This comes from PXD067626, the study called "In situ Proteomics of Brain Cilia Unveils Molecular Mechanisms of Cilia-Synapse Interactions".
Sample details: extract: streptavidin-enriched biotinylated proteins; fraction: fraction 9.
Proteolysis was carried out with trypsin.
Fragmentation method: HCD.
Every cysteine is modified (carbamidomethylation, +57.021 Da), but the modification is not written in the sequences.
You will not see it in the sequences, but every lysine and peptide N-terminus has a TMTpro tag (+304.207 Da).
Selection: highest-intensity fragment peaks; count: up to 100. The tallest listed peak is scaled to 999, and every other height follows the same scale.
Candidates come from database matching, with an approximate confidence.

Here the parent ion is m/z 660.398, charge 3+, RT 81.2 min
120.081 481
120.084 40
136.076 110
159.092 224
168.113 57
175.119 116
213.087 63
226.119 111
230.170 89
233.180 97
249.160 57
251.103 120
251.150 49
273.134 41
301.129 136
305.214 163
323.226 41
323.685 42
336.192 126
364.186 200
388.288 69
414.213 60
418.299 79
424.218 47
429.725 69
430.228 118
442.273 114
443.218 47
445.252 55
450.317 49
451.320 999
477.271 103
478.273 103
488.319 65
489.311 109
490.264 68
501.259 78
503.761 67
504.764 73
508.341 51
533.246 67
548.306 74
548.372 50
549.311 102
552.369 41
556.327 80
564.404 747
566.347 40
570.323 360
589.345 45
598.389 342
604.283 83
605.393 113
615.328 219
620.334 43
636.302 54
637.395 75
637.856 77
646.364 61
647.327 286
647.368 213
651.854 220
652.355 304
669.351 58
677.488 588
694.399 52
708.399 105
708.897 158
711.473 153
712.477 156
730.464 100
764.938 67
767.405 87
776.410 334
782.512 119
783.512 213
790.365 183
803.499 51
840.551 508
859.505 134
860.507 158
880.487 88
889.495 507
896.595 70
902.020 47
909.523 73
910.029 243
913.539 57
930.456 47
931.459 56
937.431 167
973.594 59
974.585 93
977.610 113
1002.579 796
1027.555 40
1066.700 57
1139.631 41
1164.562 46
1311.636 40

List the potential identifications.
LNDELLHYILK (near certain)

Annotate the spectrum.
y1 = 451.320, y2 = 564.404, y3 = 677.488, y4 = 840.551, y5 = 977.610, y5²⁺ = 489.311, b1 = 418.299, b3 = 647.368, b4 = 776.410, b5 = 889.495, b6 = 1002.579, b7 = 1139.631, b7²⁺ = 570.323, b8²⁺ = 651.854, b9²⁺ = 708.399, b10²⁺ = 764.938, a6 = 974.585, int(LH) = 251.150, int(HY-CO) = 273.134, int(HY) = 301.129, int(LHY) = 414.213, immonium Y = 136.076, whole tag = 305.214, b8²⁺ M+1 = 652.355, b9²⁺ M+1 = 708.897